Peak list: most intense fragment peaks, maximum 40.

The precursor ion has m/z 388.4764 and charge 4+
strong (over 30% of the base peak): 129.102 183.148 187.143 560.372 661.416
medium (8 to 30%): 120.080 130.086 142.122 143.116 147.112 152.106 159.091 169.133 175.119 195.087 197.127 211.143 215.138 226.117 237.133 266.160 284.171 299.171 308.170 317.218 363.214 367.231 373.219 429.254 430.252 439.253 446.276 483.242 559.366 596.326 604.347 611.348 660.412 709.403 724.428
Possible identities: {"IGHPVPQIILNHGR": "90%"}
Modified residues: none
Molecular formula: C70H115N23O17
Calculated mass: 1549.8841 Da
Precursor error: -4.9 ppm
Matched intensity: 12%
Source protein: Glomulin (Glmn, Q8BZM1)
Residues: 250-263
Protein's organism: Mus musculus
Order taken from the database: I1-H3, P4-I8, N11-G13
Fragment matches:
143.116	a2
596.326	y5
175.119	y1
483.242	y4
308.170	b3
709.403	y6

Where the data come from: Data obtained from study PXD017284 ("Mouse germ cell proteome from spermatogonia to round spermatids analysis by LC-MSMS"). Sample species: Mus musculus. The sample: material: male germ cells; fraction: fraction 5. The protease here was trypsin. Which instrument and fragmentation? Q Exactive HF and HCD.